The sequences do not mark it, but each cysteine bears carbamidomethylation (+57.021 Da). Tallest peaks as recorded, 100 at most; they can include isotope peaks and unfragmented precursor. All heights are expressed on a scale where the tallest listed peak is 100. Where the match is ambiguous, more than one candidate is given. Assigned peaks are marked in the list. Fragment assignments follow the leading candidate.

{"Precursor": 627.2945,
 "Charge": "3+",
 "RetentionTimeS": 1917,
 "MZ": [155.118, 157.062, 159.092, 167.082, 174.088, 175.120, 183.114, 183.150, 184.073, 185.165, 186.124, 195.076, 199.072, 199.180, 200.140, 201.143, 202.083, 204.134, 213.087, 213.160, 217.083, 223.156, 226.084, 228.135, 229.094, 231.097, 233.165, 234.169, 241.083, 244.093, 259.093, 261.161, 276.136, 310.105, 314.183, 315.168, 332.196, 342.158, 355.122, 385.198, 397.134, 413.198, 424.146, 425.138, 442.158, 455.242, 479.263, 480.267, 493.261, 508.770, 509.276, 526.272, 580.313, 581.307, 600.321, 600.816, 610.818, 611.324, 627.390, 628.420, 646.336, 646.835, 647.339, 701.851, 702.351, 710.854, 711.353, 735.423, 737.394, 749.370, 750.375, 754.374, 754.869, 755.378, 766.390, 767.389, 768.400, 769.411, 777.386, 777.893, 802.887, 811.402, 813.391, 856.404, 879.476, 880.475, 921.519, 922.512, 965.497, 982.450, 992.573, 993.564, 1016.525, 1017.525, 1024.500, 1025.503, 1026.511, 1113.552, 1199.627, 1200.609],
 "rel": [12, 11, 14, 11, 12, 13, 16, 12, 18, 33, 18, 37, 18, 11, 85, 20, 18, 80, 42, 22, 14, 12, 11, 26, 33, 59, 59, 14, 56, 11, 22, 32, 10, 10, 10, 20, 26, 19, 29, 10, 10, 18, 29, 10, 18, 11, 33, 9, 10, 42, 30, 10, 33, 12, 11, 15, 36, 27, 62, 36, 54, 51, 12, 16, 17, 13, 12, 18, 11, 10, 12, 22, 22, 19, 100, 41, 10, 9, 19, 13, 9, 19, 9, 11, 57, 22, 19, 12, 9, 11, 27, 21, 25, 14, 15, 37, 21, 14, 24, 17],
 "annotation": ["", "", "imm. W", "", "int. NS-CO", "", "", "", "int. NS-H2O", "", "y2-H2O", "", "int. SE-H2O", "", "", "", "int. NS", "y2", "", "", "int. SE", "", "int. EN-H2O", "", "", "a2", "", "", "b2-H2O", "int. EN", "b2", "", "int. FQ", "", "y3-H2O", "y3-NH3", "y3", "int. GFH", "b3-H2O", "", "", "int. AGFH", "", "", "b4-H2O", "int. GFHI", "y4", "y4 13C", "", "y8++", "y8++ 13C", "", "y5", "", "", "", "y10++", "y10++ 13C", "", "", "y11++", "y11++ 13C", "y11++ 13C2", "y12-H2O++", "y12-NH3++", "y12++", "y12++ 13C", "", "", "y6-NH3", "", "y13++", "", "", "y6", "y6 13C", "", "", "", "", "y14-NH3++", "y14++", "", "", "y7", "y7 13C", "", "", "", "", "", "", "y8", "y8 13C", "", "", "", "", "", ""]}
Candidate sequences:
  EENSEAGFHIWTFQGK	99%
Formula: C85H118N22O27
Precursor error: +4.2 ppm
Cleavages seen: 12 of 15
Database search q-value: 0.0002
Order not fixed by the main ion series: G7-F8, G15-K16

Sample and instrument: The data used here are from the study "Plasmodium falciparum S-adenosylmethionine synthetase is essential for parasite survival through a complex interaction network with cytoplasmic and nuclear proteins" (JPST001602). Sample conditions: organism: Plasmodium falciparum; strain: NF54; extract: streptavidin pull-down of biotinylated proteins; method: nanoLC-MS/MS Orbitrap Exploris 480 DDA positive mode. The peptides result from digestion with trypsin. Fragmentation type: HCD.